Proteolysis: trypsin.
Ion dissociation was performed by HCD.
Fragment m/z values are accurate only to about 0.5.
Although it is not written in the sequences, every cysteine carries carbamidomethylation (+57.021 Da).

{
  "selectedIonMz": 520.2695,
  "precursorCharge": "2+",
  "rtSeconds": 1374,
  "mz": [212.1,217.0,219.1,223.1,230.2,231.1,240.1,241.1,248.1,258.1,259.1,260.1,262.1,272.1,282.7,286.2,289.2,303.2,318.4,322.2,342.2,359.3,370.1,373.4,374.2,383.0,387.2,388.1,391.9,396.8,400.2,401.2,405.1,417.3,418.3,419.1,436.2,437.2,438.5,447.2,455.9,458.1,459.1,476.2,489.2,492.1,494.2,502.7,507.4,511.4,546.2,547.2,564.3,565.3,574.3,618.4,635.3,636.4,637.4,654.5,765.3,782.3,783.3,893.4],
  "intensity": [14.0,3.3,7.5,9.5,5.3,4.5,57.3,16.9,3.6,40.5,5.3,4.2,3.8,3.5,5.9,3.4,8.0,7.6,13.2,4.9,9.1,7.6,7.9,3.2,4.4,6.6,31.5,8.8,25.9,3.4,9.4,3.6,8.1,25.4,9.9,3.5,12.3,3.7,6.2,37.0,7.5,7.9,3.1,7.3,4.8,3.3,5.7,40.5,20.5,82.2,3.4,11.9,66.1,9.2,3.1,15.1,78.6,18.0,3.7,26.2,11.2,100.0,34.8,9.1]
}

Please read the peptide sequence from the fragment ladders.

With m/z 520.2695 and charge 2+, the precursor has a neutral mass of 1038.524 Da.

y series (read from the C-terminus; start 19.018, water plus a proton):
y2 303.2: +284.2 = tentatively F + H, or H + M(+15.99), or K/Q + R, order unknown
y3 417.3: +114.1 = N
y4 564.3: +147.0 = F
y5 635.3: +71.0 = A
y6 782.3: +147.0 = F
Spacing between the final y ion and MH+: 257.2 = tentatively A + W, or C(+57.02) + P, or E + K/Q, or R + T, order unknown

b ladder as read from the N-terminus, with a proton (1.007) as the base:
b2 258.1: +257.1 = tentatively A + W, or C(+57.02) + P, or E + K/Q, or R + T, order unknown
b3 405.1: +147.0 = F
b4 476.2: +71.1 = A
b? 893.4: +417.2 = an unread stretch
From the final b ion to the whole peptide (MH+ minus water): 128.1 = K/Q

From b 893.4, y 303.2 and the neutral mass: 156.1 = R

Sequence with mass gaps: (257.1 Da)FAFNR(K/Q).

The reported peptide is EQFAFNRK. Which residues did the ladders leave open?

The gap of 257.1 is EQ, calculated 257.101.
Its calculated mass is 1038.525 Da, and the precursor gives 1038.524.

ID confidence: 99%
Interpreted peaks:
230.2 a2
240.1 b2-H2O
258.1 b2
282.7 y4++
286.2 y2-NH3
303.2 y2
318.4 y5++
387.2 b3-H2O
391.9 y6++
400.2 y3-NH3
401.2 y3-NH3 13C
405.1 b3
417.3 y3
418.3 y3 13C
447.2 b7++
458.1 b4-H2O
476.2 b4
511.4 prec-H2O++
547.2 y4-NH3
564.3 y4
565.3 y4 13C
635.3 y5
636.4 y5 13C
782.3 y6
783.3 y6 13C
893.4 b7